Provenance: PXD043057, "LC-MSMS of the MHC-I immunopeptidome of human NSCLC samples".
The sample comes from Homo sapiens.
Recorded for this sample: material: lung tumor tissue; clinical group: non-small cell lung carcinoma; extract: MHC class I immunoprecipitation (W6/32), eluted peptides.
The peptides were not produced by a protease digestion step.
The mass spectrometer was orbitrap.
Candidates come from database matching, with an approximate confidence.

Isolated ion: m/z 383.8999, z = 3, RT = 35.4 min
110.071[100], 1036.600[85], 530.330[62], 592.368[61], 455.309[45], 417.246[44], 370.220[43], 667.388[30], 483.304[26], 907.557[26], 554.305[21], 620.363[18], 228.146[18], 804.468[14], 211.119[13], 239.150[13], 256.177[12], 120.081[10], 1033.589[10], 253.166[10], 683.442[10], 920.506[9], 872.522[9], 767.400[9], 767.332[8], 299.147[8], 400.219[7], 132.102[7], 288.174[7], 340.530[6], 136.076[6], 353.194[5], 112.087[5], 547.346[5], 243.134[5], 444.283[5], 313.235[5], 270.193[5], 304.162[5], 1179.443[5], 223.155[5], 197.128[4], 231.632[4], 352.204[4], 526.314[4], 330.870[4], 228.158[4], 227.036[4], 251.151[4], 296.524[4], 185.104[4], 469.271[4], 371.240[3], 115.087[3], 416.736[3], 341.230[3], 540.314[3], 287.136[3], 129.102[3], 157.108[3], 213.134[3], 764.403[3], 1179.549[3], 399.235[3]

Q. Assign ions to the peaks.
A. 132.102 is y1, 417.246 is y3, 530.330 is y4, 667.388 is y5, 256.177 is b2, 370.220 is b3, 483.304 is b4, 620.363 is b5, 243.134 is y2-H2O, 399.235 is y3-H2O, 400.219 is y3-NH3, 1033.589 is y8-NH3, 239.150 is b2-NH3, 120.081 is b2-NH3++, 353.194 is b3-NH3, 872.522 is b7-NH3, 455.309 is a4, 592.368 is a5, 223.155 is int(LH-CO), 251.151 is int(LH), 270.193 is int(IR), 110.071 is imm(H), 112.087 is imm(R-NH3)

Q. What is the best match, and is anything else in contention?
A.
1) VRNLHIREL, 99%

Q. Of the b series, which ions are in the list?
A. b2, b3, b4 and b5.